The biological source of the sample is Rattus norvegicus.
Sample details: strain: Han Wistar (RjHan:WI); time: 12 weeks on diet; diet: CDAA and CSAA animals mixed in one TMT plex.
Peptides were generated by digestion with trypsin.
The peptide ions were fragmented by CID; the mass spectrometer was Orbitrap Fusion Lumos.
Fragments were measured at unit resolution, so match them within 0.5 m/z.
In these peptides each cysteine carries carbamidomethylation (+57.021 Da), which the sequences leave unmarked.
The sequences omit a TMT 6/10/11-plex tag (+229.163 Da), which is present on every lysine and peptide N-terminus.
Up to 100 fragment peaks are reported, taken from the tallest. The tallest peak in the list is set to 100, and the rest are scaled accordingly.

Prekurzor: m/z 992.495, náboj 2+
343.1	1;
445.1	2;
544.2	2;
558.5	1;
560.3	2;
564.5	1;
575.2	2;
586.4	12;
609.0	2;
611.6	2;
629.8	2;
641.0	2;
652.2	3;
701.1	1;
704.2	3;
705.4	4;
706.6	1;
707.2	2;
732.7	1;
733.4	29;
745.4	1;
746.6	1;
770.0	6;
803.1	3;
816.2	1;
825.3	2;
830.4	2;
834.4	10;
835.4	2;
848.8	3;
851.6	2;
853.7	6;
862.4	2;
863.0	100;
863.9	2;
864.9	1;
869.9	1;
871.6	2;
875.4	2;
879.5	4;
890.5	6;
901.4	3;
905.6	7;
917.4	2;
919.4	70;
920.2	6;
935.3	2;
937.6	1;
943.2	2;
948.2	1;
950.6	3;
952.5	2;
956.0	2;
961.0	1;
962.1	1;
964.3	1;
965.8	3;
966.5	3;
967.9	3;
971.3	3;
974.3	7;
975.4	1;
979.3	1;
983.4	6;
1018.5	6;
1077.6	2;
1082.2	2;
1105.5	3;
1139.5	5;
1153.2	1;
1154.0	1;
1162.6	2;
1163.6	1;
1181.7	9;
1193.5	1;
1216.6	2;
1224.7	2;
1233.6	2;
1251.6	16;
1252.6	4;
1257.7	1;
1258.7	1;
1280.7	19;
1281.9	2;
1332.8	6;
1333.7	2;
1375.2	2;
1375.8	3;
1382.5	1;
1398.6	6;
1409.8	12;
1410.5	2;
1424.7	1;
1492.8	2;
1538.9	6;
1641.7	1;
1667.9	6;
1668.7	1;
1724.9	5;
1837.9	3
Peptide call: IGWFPSTYVEEEGIQ, probability 99%
PTMs: only the fixed ones
Molecular formula: C90[13C]4H135N18[15N]O28
Backbone bonds with an ion: 10 of 14
Taxon: Rattus norvegicus
Precursor neutral mass: 1982.975 Da
Matched peaks: {"575.2": "y5", "586.4": "b3", "704.2": "y6", "705.4": "a4", "733.4": "b4", "966.5": "y8", "1018.5": "b7", "1181.7": "b8", "1251.6": "y11", "1252.6": "y11 13C", "1280.7": "b9", "1281.9": "b9 13C", "1398.6": "y12", "1409.8": "b10", "1538.9": "b11", "1667.9": "b12", "1668.7": "b12 13C", "1724.9": "b13", "1837.9": "b14"}